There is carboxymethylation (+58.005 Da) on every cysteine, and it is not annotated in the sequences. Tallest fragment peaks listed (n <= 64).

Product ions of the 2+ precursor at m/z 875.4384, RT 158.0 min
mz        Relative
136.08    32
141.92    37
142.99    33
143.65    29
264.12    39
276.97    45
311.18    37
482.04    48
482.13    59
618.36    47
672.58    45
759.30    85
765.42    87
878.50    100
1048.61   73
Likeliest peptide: (pyro)-QFAEENGLLFLEASAK, highly likely
Error: +0.1 ppm
Share of listed intensity explained: 43%
Cleavages seen: 4 of 15
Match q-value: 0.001
From protein: Ras-related protein Rab-14 (RAB14, P61106)
Location: 141-156
Neutral mass: 1748.862 Da
Order taken from the database: Q1-N6, F10-K16
Marked peaks:
* 759.30 = b7
* 765.42 = y7
* 878.50 = y8
* 1048.61 = y10

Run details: Organism(s): Homo sapiens. Conditions of this sample: material: immortalized podocytes, streptavidin pulldown; treatment: BioID bait Cdc42; genotype: wild type. The proteins had been digested by trypsin. MS used: Orbitrap Fusion.